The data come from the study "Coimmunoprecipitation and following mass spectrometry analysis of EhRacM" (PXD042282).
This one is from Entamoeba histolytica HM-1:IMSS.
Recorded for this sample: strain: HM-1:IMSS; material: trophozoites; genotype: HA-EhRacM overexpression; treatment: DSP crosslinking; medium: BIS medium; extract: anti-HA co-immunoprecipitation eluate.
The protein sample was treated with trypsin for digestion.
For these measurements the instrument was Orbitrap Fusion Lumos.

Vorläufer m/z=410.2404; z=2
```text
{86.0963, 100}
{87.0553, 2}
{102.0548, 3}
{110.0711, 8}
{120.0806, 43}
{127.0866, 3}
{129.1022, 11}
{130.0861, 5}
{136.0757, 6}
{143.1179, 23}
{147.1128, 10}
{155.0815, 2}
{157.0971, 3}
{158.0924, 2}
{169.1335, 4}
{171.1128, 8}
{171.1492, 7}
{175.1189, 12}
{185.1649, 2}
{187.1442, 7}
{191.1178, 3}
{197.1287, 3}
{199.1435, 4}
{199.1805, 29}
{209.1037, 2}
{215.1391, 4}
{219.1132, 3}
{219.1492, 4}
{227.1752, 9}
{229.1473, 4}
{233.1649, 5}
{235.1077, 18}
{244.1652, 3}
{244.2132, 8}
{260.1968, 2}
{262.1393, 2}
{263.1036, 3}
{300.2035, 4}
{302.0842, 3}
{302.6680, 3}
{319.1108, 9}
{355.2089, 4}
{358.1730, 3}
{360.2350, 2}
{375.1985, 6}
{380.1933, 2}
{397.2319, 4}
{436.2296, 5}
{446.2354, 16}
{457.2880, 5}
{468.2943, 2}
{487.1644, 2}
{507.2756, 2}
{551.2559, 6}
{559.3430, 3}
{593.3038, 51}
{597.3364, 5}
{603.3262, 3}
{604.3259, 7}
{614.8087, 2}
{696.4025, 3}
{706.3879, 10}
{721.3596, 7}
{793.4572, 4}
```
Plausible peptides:
#1 LLFAAER | 99%
Formula: C38H62N10O10
Calculated monoisotopic mass: 818.4650 Da
Precursor error: +1.5 ppm
Share of listed intensity explained: 54%
Bond coverage: 5 of 6
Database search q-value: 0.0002
Precursor neutral mass: 818.466 Da
Peak labels:
```text
{86.0963, 100} [immonium L/I]
{87.0553, 2} [?]
{102.0548, 3} [immonium E]
{110.0711, 8} [?]
{120.0806, 43} [immonium F]
{127.0866, 3} [?]
{129.1022, 11} [?]
{130.0861, 5} [?]
{136.0757, 6} [?]
{143.1179, 23} [?]
{147.1128, 10} [?]
{155.0815, 2} [?]
{157.0971, 3} [?]
{158.0924, 2} [y(1)-17]
{169.1335, 4} [?]
{171.1128, 8} [?]
{171.1492, 7} [?]
{175.1189, 12} [y(1)]
{185.1649, 2} [?]
{187.1442, 7} [?]
{191.1178, 3} [internal-FA-28]
{197.1287, 3} [?]
{199.1435, 4} [?]
{199.1805, 29} [a(2)]
{209.1037, 2} [?]
{215.1391, 4} [?]
{219.1132, 3} [internal-FA]
{219.1492, 4} [?]
{227.1752, 9} [b(2)]
{229.1473, 4} [?]
{233.1649, 5} [?]
{235.1077, 18} [?]
{244.1652, 3} [?]
{244.2132, 8} [?]
{260.1968, 2} [?]
{262.1393, 2} [?]
{263.1036, 3} [?]
{300.2035, 4} [?]
{302.0842, 3} [?]
{302.6680, 3} [?]
{319.1108, 9} [?]
{355.2089, 4} [?]
{358.1730, 3} [y(3)-17]
{360.2350, 2} [?]
{375.1985, 6} [y(3)]
{380.1933, 2} [?]
{397.2319, 4} [?]
{436.2296, 5} [?]
{446.2354, 16} [y(4)]
{457.2880, 5} [?]
{468.2943, 2} [?]
{487.1644, 2} [?]
{507.2756, 2} [?]
{551.2559, 6} [?]
{559.3430, 3} [?]
{593.3038, 51} [y(5)]
{597.3364, 5} [?]
{603.3262, 3} [?]
{604.3259, 7} [?]
{614.8087, 2} [?]
{696.4025, 3} [?]
{706.3879, 10} [y(6)]
{721.3596, 7} [?]
{793.4572, 4} [?]
```